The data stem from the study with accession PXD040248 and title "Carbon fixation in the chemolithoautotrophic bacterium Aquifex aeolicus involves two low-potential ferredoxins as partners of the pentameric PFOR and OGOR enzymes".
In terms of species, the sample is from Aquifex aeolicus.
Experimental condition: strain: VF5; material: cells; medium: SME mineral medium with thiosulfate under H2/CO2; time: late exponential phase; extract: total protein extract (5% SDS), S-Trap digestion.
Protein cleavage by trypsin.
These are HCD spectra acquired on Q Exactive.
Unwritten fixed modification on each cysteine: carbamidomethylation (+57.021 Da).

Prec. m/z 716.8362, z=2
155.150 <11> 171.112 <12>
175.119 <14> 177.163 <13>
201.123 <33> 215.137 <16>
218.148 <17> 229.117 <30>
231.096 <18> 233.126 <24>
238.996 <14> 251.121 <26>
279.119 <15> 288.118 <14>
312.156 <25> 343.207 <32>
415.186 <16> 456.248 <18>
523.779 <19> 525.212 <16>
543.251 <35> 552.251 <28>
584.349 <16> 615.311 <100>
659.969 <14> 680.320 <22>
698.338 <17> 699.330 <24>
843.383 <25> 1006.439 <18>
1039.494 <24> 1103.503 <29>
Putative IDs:
#1 EVTPYYDSM(ox)IAK | 0.99
Modified residues: oxidation on M9
Molecular formula: C64H97N13O22S
Calculated mass: 1431.6592 Da
Matched intensity: 39%
Source protein: Pyruvate carboxylase n-terminal domain (pycB, O67483)
Protein positions: 376-387
Annotation: 201.12 a2; 218.15 y2; 229.12 b2; 312.16 b3-H2O; 543.25 y9-H2O++; 552.25 y9++; 680.32 y6; 843.38 y7; 1006.44 y8; 1039.49 y9-CH4SO; 1103.50 y9